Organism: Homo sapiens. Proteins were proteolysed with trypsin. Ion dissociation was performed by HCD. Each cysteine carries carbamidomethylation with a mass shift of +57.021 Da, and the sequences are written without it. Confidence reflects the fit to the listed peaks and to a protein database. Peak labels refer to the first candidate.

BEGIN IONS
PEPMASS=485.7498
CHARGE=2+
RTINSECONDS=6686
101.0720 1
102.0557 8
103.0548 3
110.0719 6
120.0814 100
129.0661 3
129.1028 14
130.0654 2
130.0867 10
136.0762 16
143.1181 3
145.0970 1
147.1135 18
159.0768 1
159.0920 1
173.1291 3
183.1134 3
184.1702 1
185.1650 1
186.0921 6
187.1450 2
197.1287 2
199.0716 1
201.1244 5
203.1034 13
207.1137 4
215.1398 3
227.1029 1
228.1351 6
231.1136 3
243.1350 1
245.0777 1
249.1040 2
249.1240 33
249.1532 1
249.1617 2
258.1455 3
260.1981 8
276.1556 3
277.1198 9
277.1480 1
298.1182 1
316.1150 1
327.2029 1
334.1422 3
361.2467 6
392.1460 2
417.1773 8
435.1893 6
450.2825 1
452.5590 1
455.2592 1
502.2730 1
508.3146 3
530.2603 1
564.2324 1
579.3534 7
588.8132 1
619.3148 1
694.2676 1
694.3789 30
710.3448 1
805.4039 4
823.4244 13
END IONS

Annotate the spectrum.
  102.0557 Imm-E
  120.0814 Imm-F
  129.1028 y1-H2O
  130.0867 y1-NH3
  147.1135 y1
  187.1450 internal-TL-CO
  197.1287 internal-TL-H2O
  215.1398 internal-TL
  245.0777 internal-ED
  249.1240 a2
  260.1981 y2
  277.1198 b2
  316.1150 internal-EDA
  334.1422 internal-DAF
  361.2467 y3
  392.1460 b3
  435.1893 internal-DAFT
  508.3146 y4
  579.3534 y5
  694.3789 y6
  823.4244 y7

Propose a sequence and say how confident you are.
FEDAFTLK (confidence 99%)

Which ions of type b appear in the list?
b2 and b3.

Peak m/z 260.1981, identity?
The peak at m/z 260.1981 is assigned to y2, which represents the last 2 residues (LK), charge 1+.

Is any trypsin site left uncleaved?
None.

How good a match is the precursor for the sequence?
The m/z calculates to 485.7477, so the error is +4.4 ppm.